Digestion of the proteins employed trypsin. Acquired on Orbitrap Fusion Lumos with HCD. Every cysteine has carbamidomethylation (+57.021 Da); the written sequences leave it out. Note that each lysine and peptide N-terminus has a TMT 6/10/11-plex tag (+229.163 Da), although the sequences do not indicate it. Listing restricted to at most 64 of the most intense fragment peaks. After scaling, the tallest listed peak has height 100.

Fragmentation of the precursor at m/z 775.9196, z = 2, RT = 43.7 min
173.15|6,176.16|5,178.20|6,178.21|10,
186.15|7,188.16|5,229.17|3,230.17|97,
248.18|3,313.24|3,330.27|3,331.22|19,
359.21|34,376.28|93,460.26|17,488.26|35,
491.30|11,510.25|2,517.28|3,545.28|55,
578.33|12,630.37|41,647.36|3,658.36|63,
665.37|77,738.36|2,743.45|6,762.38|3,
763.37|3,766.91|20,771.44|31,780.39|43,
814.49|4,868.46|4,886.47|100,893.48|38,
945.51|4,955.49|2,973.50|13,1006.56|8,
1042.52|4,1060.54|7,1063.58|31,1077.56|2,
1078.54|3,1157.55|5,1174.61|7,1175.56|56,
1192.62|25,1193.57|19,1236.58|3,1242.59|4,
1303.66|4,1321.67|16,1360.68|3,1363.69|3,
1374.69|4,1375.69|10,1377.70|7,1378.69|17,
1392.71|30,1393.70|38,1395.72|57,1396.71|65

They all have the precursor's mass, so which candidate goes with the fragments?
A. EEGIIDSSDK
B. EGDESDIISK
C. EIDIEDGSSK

A = EEGIIDSSDK. b and y ions that find a matching peak: 18 for A, 4 for B and 4 for C.

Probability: 99%
Matched peaks: 376.28 [y1]; 491.30 [y2]; 578.33 [y3]; 665.37 [y4]; 780.39 [y5]; 893.48 [y6]; 1006.56 [y7]; 1063.58 [y8]; 1192.62 [y9]; 359.21 [b1]; 488.26 [b2]; 545.28 [b3]; 658.36 [b4]; 771.44 [b5]; 886.47 [b6]; 973.50 [b7]; 1060.54 [b8]; 1175.56 [b9]; 647.36 [y4-18]; 762.38 [y5-18]; 763.37 [y5-17]; 1174.61 [y9-18]; 868.46 [b6-18]; 955.49 [b7-18]; 1042.52 [b8-18]; 1157.55 [b9-18]; 331.22 [a1]; 460.26 [a2]; 517.28 [a3]; 630.37 [a4]; 743.45 [a5]; 945.51 [a7]; 766.91 [parent-18^2]; 230.17 [whole tag]